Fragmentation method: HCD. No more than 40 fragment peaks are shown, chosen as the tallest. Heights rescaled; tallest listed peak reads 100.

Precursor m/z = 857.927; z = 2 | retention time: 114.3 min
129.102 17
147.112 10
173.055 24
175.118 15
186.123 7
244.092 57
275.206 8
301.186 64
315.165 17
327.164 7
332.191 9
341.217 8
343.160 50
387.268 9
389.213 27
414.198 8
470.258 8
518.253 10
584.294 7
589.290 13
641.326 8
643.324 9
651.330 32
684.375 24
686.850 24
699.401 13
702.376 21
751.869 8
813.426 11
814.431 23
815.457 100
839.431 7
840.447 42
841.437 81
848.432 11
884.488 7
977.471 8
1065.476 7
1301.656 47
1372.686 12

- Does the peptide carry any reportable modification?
  Yep: carbamylation on the N-terminus.

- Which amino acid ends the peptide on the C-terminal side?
  Lysine (K)

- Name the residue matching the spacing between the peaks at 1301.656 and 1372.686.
  The interval measures 71.030 and matches alanine (A), residue mass 71.037.

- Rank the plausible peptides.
    [Carbamyl]-EAVAPVQEESDLEKK | confident, 99%

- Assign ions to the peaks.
  m/z 129.102: y1-H2O
m/z 147.112: y1
m/z 173.055: b1
m/z 244.092: b2
m/z 275.206: y2
m/z 315.165: a3
m/z 343.160: b3
m/z 414.198: b4
m/z 651.330: y11++
m/z 686.850: y12++
m/z 848.432: y7
m/z 977.471: y8
m/z 1065.476: b10-H2O
m/z 1301.656: y11
m/z 1372.686: y12

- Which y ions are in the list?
  y1, y2, y7, y8, y11 and y12.

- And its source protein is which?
  Cytoplasmic dynein 1 intermediate chain 2 (DYNC1I2, Q13409), residues 42 to 56.

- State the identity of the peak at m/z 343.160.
  The peak at m/z 343.160 is b3: the first 3 residues (EAV), charge 1+.

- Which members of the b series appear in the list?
  b1, b2, b3 and b4.